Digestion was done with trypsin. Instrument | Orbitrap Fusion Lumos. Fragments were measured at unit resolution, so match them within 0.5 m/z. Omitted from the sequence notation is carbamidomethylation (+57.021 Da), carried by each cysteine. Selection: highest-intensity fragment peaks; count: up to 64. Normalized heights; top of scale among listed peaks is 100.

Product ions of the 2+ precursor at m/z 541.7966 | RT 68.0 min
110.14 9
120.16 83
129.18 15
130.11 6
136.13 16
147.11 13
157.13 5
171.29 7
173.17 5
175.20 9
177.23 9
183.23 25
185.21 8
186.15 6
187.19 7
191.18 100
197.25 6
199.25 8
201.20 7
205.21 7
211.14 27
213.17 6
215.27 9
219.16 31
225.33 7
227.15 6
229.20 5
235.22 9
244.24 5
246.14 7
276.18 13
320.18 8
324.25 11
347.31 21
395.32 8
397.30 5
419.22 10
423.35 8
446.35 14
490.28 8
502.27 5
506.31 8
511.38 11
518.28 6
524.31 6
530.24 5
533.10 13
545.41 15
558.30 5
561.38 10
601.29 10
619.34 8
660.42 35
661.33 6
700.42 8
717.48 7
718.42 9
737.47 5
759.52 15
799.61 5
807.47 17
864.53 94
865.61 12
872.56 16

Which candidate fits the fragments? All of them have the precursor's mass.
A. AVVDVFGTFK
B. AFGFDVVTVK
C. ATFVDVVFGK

AFGFDVVTVK, listed as B. The b and y ion matches total 4 for A, 12 for B and 5 for C.

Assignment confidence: 0.99
Matched peaks: 147.11 [y1], 246.14 [y2], 347.31 [y3], 446.35 [y4], 545.41 [y5], 660.42 [y6], 807.47 [y7], 864.53 [y8], 506.31 [y9++], 219.16 [b2], 276.18 [b3], 423.35 [b4], 129.18 [y1-H2O], 229.20 [y2-NH3], 201.20 [b2-H2O], 619.34 [b6-H2O], 718.42 [b7-H2O], 191.18 [a2], 395.32 [a4 or y7-H2O++], 533.10 [parent-H2O++], 120.16 [imm F], 661.33 [y6 M+1], 865.61 [y8 M+1]